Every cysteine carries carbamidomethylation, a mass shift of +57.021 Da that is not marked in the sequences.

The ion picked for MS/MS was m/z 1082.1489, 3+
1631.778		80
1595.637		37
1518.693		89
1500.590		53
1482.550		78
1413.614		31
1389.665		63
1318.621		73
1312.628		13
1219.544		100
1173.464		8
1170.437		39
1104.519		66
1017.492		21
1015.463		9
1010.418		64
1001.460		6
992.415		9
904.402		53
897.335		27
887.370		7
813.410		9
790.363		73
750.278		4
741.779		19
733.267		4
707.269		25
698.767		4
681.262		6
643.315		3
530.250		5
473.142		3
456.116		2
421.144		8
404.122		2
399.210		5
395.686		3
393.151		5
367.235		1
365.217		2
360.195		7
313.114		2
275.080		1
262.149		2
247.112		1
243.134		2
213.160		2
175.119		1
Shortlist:
1) EN[Ammonia-loss]GHPYSEICNESIIEAVDSLNPYMHSR	70%
2) other	30%
Neutral mass: 3243.425 Da
Labelled peaks: 175.12 -> y1, 243.13 -> int EI, 262.15 -> y2, 275.08 -> int CN, 393.15 -> a4, 395.69 -> y6++, 399.21 -> y3, 404.12 -> b4-NH3, 421.14 -> b4, 530.25 -> y4, 681.26 -> b6, 698.77 -> b12-NH3++, 707.27 -> b12++, 741.78 -> b13-H2O++, 750.28 -> b7-H2O, 790.36 -> y6, 887.37 -> y7-NH3, 897.34 -> b8, 904.40 -> y7, 992.42 -> b9-H2O, 1010.42 -> b9, 1017.49 -> y8, 1104.52 -> y9, 1170.44 -> b10, 1219.54 -> y10, 1318.62 -> y11, 1389.67 -> y12, 1482.55 -> b13-H2O, 1518.69 -> y13, 1595.64 -> b14-H2O, 1631.78 -> y14

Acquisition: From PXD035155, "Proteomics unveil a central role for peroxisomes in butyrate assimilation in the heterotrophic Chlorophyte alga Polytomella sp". Organism of origin: Polytomella sp. SAG 198.80. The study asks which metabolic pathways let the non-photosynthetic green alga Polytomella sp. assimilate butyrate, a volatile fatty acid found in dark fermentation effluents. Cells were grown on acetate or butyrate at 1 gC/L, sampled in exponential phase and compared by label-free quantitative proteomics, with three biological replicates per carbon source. Sample details: strain: SAG 198.80; material: cells; medium: HBP medium with butyrate (1 gC/L); time: exponential growth phase. Peptides were generated by digestion with trypsin. Measured on Q Exactive HF.